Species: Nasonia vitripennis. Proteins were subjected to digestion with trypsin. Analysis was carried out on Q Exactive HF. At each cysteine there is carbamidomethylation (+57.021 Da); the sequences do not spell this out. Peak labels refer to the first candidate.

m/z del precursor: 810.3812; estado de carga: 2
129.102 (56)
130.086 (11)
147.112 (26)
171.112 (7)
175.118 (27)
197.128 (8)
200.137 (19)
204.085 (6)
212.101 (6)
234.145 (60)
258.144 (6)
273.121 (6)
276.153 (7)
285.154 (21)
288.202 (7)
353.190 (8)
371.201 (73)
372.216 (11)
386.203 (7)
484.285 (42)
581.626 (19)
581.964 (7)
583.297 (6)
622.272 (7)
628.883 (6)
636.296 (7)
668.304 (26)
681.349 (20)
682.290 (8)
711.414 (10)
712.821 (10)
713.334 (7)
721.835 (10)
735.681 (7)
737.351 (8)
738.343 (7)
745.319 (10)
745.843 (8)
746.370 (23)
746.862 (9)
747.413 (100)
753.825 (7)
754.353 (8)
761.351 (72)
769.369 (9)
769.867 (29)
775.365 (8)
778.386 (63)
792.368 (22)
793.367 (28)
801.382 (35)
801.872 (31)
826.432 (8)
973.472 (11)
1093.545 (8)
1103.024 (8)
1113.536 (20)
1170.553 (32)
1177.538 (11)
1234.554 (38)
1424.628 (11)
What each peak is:
mz,ion
129.102,y1-H2O+
130.086,y1-NH3+
147.112,y1+
171.112,b2+
234.145,y2+
285.154,b3+
353.190,y3-H2O+
371.201,y3+
386.203,b4+
484.285,y4+
668.304,y12++
711.414,y6+
721.835,y14-CH4SO++
745.319,y14-NH3++
753.825,y14++
801.382,precursor-H2O++
801.872,precursor-NH3++
826.432,y7+
973.472,y8+
1113.536,y10-CH4SO+
1170.553,y11-CH4SO+
1177.538,y10+
1234.554,y11+
Matches:
1. IGNTGGM(ox)M(ox)DNILHSK	very high, 99%
Formula: C65H110N20O24S2
Monoisotopic mass: 1618.7443 Da
Matched intensity: 47%
Neutral mass: 1618.748 Da
Stretches of unproven order: G6-M7, N10-I11